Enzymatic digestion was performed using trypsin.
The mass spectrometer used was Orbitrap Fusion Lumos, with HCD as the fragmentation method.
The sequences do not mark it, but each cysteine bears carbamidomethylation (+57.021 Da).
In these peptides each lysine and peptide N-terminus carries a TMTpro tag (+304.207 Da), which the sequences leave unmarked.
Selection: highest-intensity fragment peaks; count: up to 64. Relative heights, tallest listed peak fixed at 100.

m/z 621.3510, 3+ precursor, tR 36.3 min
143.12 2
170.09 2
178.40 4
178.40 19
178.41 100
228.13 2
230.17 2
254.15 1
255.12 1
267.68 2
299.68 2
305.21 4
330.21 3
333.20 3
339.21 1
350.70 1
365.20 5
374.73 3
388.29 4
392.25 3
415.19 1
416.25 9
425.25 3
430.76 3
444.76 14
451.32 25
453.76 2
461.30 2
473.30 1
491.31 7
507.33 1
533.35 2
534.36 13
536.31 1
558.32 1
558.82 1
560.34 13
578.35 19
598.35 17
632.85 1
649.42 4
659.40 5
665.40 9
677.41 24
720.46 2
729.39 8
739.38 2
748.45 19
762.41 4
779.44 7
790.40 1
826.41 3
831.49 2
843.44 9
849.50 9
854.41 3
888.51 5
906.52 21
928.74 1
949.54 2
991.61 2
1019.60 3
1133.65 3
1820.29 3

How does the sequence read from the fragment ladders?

The precursor m/z of 621.3510 at charge 3+ translates to a neutral mass of 1861.031 Da.

Reading from the C-terminal end, the y series starts at water plus a proton (19.018):
y1 451.32: +432.30 = K(+304.21)
y2 598.35: +147.03 = M(+15.99)
y3 729.39: +131.04 = M
y4 843.44: +114.05 = N
The last y ion falls 1018.60 short of MH+, which corresponds to unidentified residues

Here is the b series, read from the N-terminus and starting from a proton (1.007):
b1 392.25: +391.24 = S with the terminal +304.21
b2 491.31: +99.06 = V
b3 578.35: +87.04 = S
b4 677.41: +99.06 = V
b5 748.45: +71.04 = A
b6 849.50: +101.05 = T
b7 906.52: +57.02 = G
b8 1019.60: +113.08 = L/I
b9 1133.65: +114.05 = N
MH+ less water exceeds the last b ion by 710.38, corresponding to unidentified residues

Calculated mass 1861.030 Da; matched peptide SVSVATGLNMM(ox)K. Note that the steps do not separate L from I.

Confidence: 0.99
Identified fragments: LN internal = 228.13 | y2-CH4SO²⁺ = 267.68 | y2²⁺ = 299.68 | cleaved tag = 305.21 | y3-CH4SO²⁺ = 333.20 | y3²⁺ = 365.20 | b1 = 392.25 | y1 = 451.32 | b2-H2O = 473.30 | b2 = 491.31 | y2-CH4SO = 534.36 | b3-H2O = 560.34 | b3 = 578.35 | y2 = 598.35 | a4 = 649.42 | b4-H2O = 659.40 | y3-CH4SO = 665.40 | b4 = 677.41 | a5 = 720.46 | y3 = 729.39 | b5 = 748.45 | y4-CH4SO = 779.44 | y4-NH3 = 826.41 | b6-H2O = 831.49 | y4 = 843.44 | b6 = 849.50 | b7-H2O = 888.51 | b7 = 906.52 | y6-CH4SO = 949.54 | a8 = 991.61 | b8 = 1019.60 | b9 = 1133.65